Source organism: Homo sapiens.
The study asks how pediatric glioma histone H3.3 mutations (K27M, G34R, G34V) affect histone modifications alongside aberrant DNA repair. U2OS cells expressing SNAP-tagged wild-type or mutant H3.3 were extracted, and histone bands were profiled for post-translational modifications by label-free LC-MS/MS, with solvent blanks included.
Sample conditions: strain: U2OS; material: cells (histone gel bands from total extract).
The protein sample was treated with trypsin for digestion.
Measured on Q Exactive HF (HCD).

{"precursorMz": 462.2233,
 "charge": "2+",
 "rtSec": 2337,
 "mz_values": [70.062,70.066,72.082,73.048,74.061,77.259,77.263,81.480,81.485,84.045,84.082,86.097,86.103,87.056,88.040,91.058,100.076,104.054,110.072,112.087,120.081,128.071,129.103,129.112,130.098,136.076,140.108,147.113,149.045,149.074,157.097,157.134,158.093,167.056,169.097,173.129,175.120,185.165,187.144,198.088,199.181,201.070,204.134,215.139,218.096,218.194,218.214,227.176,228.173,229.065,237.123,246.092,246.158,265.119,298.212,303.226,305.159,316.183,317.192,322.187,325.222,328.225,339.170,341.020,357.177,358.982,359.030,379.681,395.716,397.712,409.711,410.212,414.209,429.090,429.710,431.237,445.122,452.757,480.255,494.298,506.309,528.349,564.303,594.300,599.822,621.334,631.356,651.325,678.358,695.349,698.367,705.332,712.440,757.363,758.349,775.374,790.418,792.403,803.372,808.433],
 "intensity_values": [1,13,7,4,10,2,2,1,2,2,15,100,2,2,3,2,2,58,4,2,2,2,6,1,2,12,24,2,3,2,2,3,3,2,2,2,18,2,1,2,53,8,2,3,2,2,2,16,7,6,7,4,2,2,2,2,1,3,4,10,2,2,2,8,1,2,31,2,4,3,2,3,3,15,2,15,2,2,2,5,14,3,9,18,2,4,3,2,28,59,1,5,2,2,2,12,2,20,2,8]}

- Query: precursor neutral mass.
  The neutral mass is 922.432 Da, from (m/z − 1.00728) × 2.

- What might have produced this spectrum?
  MNGDK[+56.0262]FR - 90%

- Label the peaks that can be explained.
  104.05 -> Imm-M; 678.36 -> y5; 792.40 -> y6; 175.12 -> y1; 506.31 -> y3; 775.37 -> y6-17; 322.19 -> y2; 229.07 -> b2-17; 621.33 -> y4; 246.09 -> b2; 158.09 -> y1-17; 88.04 -> Imm-D; 120.08 -> Imm-F; 87.06 -> Imm-N; 112.09 -> Imm-R-17; 218.10 -> a2; 357.18 -> internal-GDK[+56.0262]; 305.16 -> y2-17; 129.11 -> Imm-R

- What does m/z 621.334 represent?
  It is y4 at m/z 621.334: the last 4 residues (DKFR), charge 1+.